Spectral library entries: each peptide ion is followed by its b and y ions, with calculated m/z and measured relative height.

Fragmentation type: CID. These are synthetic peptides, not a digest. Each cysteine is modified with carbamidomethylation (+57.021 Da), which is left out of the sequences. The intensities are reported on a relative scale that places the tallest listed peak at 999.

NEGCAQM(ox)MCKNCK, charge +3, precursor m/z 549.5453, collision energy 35
154.08 = 1 [y2²⁺]
211.10 = 1 [y3²⁺]
244.09 = 76 [b2]
275.14 = 5 [y4²⁺]
301.11 = 14 [b3]
307.14 = 2 [y2]
355.16 = 6 [y5²⁺]
420.68 = 14 [y6²⁺]
421.19 = 14 [y3]
461.14 = 13 [b4]
494.20 = 25 [y7²⁺]
532.18 = 72 [b5]
558.23 = 34 [y8²⁺]
593.75 = 117 [y9²⁺]
613.72 = 4 [b10²⁺]
660.24 = 6 [b6]
670.75 = 31 [b11²⁺]
673.76 = 102 [y10²⁺]
702.27 = 999 [y11²⁺]
709.31 = 3 [y5]
750.76 = 6 [b12²⁺]
766.79 = 41 [y12²⁺]
807.28 = 2 [b7]
840.35 = 2 [y6]
938.32 = 1 [b8]
987.39 = 1 [y7]
1098.35 = 1 [b9]

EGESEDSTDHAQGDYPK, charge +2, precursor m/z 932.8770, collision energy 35
316.11 = 12 [b3]
403.15 = 16 [b4]
407.23 = 411 [y3]
522.26 = 40 [y4]
532.19 = 13 [b5]
566.26 = 10 [y10²⁺]
579.28 = 180 [y5]
579.71 = 180 [b11²⁺]
647.22 = 103 [b6]
667.29 = 46 [y12²⁺]
672.25 = 11 [b13²⁺]
707.34 = 146 [y6]
729.77 = 10 [b14²⁺]
731.81 = 93 [y13²⁺]
778.37 = 267 [y7]
811.30 = 5 [b15²⁺]
835.30 = 14 [b8]
839.84 = 87 [y15²⁺]
868.36 = 209 [y16²⁺]
915.43 = 999 [y8]
950.32 = 29 [b9]
1030.46 = 131 [y9]
1087.38 = 176 [b10]
1131.51 = 126 [y10]
1158.42 = 126 [b11]
1218.54 = 262 [y11]
1286.48 = 101 [b12]
1333.57 = 162 [y12]
1343.50 = 38 [b13]
1458.53 = 368 [b14]
1462.61 = 31 [y13]
1549.64 = 23 [y14]
1621.59 = 193 [b15]
1718.64 = 21 [b16]

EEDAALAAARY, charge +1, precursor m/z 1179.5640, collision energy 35
338.18 = 5 [y2]
374.12 = 3 [b3]
409.22 = 11 [y3]
445.16 = 6 [b4]
480.26 = 21 [y4]
516.19 = 12 [b5]
551.29 = 23 [y5]
629.28 = 13 [b6]
664.38 = 20 [y6]
700.31 = 22 [b7]
735.41 = 30 [y7]
771.35 = 23 [b8]
806.45 = 999 [y8]
842.39 = 10 [b9]
921.48 = 220 [y9]
998.49 = 185 [b10]
1050.52 = 143 [y10]

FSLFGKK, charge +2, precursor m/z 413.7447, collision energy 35
147.11 = 132 [y1]
235.11 = 419 [b2]
240.15 = 27 [y4²⁺]
275.21 = 109 [y2]
296.69 = 125 [y5²⁺]
340.21 = 35 [y6²⁺]
340.69 = 35 [b6²⁺]
348.19 = 104 [b3]
479.30 = 522 [y4]
552.28 = 117 [b5]
592.38 = 999 [y5]
679.41 = 57 [y6]
680.38 = 122 [b6]

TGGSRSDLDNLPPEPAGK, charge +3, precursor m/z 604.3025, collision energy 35
186.62 = 5 [y4²⁺]
204.13 = 4 [y2]
216.10 = 5 [b3]
230.12 = 6 [b5²⁺]
251.14 = 11 [y5²⁺]
273.64 = 1 [b6²⁺]
275.17 = 4 [y3]
299.66 = 28 [y6²⁺]
303.13 = 2 [b4]
331.15 = 2 [b7²⁺]
348.19 = 573 [y7²⁺]
372.22 = 51 [y4]
387.69 = 7 [b8²⁺]
445.20 = 21 [b9²⁺]
459.23 = 11 [b5]
501.27 = 17 [y5]
502.23 = 110 [b10²⁺]
519.27 = 38 [y10²⁺]
546.26 = 48 [b6]
558.77 = 944 [b11²⁺]
598.32 = 363 [y6]
607.29 = 6 [b12²⁺]
633.32 = 4 [y12²⁺]
655.82 = 13 [b13²⁺]
661.29 = 7 [b7]
676.84 = 13 [y13²⁺]
695.37 = 999 [y7]
720.34 = 195 [b14²⁺]
754.89 = 28 [y14²⁺]
768.87 = 8 [b15²⁺]
774.37 = 27 [b8]
804.39 = 28 [b16²⁺]
808.46 = 32 [y8]
826.92 = 20 [y16²⁺]
832.90 = 13 [b17²⁺]
855.43 = 2 [y17²⁺]
889.40 = 19 [b9]
1003.44 = 31 [b10]
1037.53 = 2 [y10]
1116.53 = 200 [b11]
1150.61 = 1 [y11]

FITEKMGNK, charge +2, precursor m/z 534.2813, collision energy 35
225.11 = 1 [y4²⁺]
261.16 = 157 [y2]
261.16 = 157 [b2]
289.16 = 6 [y5²⁺]
310.18 = 1 [b5²⁺]
318.18 = 44 [y3]
353.68 = 3 [y6²⁺]
362.21 = 37 [b3]
375.70 = 1 [b6²⁺]
404.21 = 384 [y7²⁺]
404.21 = 384 [b7²⁺]
449.22 = 103 [y4]
460.75 = 122 [y8²⁺]
461.23 = 122 [b8²⁺]
491.25 = 28 [b4]
577.31 = 123 [y5]
619.34 = 19 [b5]
706.36 = 123 [y6]
750.39 = 32 [b6]
807.40 = 999 [y7]
807.41 = 999 [b7]
920.49 = 22 [y8]
921.45 = 54 [b8]

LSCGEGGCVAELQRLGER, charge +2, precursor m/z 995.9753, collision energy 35
361.15 = 78 [b3]
361.18 = 78 [y3]
418.18 = 8 [b4]
474.27 = 66 [y4]
536.30 = 11 [y9²⁺]
547.22 = 13 [b5]
604.24 = 15 [b6]
630.37 = 36 [y5]
665.85 = 31 [y11²⁺]
694.36 = 13 [y12²⁺]
722.87 = 999 [y13²⁺]
758.43 = 22 [y6]
759.35 = 25 [b14²⁺]
787.39 = 4 [y14²⁺]
815.89 = 115 [b15²⁺]
815.90 = 115 [y15²⁺]
821.29 = 23 [b8]
844.40 = 14 [b16²⁺]
871.51 = 140 [y7]
895.92 = 101 [y16²⁺]
908.92 = 32 [b17²⁺]
920.36 = 105 [b9]
939.43 = 73 [y17²⁺]
1071.59 = 48 [y9]
1120.44 = 59 [b11]
1170.66 = 10 [y10]
1233.52 = 36 [b12]
1330.69 = 13 [y11]
1387.71 = 11 [y12]
1517.68 = 91 [b14]
1630.77 = 4 [b15]
1630.80 = 4 [y15]
1687.79 = 7 [b16]
1816.83 = 101 [b17]

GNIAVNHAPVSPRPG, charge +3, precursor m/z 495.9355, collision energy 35
165.10 = 1 [y3²⁺]
172.07 = 57 [b2]
173.09 = 22 [y2]
213.63 = 18 [y4²⁺]
257.14 = 51 [y5²⁺]
285.16 = 101 [b3]
329.19 = 20 [y3]
355.20 = 66 [y7²⁺]
356.19 = 62 [b4]
389.20 = 23 [b8²⁺]
390.72 = 14 [y8²⁺]
426.25 = 113 [y4]
437.73 = 161 [b9²⁺]
455.26 = 93 [b5]
459.25 = 135 [y9²⁺]
487.26 = 782 [b10²⁺]
513.28 = 101 [y5]
516.27 = 211 [y10²⁺]
530.78 = 42 [b11²⁺]
565.81 = 391 [y11²⁺]
579.31 = 25 [b12²⁺]
601.33 = 999 [y12²⁺]
612.35 = 50 [y6]
657.36 = 113 [b13²⁺]
657.87 = 113 [y13²⁺]
706.36 = 27 [b7]
709.40 = 56 [y7]
777.40 = 21 [b8]
780.44 = 11 [y8]
874.45 = 1 [b9]
917.50 = 1 [y9]
973.52 = 3 [b10]
1060.55 = 1 [b11]